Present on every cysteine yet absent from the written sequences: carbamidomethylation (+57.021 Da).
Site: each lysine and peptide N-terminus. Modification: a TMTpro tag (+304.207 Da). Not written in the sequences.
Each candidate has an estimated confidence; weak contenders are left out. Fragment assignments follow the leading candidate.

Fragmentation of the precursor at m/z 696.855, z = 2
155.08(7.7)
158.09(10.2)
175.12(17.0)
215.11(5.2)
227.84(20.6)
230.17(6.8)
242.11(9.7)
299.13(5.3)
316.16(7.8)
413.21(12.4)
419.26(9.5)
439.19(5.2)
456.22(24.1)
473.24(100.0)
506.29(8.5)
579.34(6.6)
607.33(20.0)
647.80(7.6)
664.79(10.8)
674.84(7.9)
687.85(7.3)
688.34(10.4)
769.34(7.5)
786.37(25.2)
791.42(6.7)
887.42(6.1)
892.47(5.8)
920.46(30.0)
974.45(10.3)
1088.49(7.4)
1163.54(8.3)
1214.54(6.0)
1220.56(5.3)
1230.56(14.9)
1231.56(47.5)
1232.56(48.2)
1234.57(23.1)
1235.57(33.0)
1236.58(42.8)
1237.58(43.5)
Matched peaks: [(175.12, "y1"), (473.24, "y5"), (786.37, "y8"), (887.42, "y9"), (974.45, "y10"), (419.26, "b1"), (506.29, "b2"), (607.33, "b3"), (791.42, "b5"), (920.46, "b6"), (158.09, "y1-NH3"), (215.11, "y2-NH3"), (456.22, "y5-NH3"), (769.34, "y8-NH3"), (579.34, "a3"), (892.47, "a6"), (687.85, "precursor-H2O 2+"), (688.34, "precursor-NH3 2+"), (155.08, "internal PG"), (242.11, "internal PGS"), (299.13, "internal PGSG")]
Best match: NSTPSEPGSGR
Confidence: 99%
Next best: none found
Formula: C50[13C]7H94N16[15N]2O22; Calculated monoisotopic mass: 1391.6966 Da; Intensity explained: 48%; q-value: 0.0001; Protein: Hepatoma-derived growth factor (HDGF, P51858); Position in protein: 198-208; Species: Homo sapiens; Measured neutral mass: 1391.695 Da; Stretches of unproven order: P4-S5, P7-G10

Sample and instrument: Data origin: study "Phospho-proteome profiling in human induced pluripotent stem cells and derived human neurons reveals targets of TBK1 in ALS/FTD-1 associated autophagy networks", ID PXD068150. Taxonomy: Homo sapiens. Conditions of this sample: method: TMTpro 18-plex, Orbitrap HCD MS2. Enzymatic digestion was performed using trypsin. Which fragmentation method? HCD.